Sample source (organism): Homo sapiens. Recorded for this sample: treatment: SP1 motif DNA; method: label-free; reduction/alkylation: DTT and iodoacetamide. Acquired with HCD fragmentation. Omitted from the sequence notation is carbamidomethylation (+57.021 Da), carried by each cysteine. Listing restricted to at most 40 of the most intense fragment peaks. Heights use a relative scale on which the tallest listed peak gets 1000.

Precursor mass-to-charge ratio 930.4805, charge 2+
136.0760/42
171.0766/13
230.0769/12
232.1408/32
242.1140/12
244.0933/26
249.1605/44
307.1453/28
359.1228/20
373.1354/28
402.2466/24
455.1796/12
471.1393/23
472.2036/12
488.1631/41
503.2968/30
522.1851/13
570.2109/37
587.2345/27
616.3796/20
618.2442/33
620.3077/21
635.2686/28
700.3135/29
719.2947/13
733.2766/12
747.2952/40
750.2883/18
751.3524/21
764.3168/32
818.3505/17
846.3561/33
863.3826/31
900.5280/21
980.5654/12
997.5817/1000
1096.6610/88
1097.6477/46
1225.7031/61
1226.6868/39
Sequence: LYDNEEVPGGGIITGIGR 90%
Mods: none | Intensity explained: 81% | Source protein: Methylcrotonoyl-CoA carboxylase beta chain, mitochondrial (MCCC2, Q9HCC0) | Position in protein: 108-125
Assigned peaks:
m/z 136.0760: Y immonium
m/z 230.0769: internal DN
m/z 232.1408: y2
m/z 244.0933: internal NE
m/z 249.1605: a2
m/z 359.1228: internal DNE
m/z 373.1354: internal NEE
m/z 402.2466: y4
m/z 472.2036: internal NEEV
m/z 488.1631: internal DNEE
m/z 503.2968: y5
m/z 522.1851: internal YDNE
m/z 616.3796: y6
m/z 618.2442: b5-NH3
m/z 635.2686: b5
m/z 764.3168: b6
m/z 846.3561: b7-NH3
m/z 863.3826: b7
m/z 900.5280: y10
m/z 980.5654: y11-NH3
m/z 997.5817: y11
m/z 1096.6610: y12
m/z 1225.7031: y13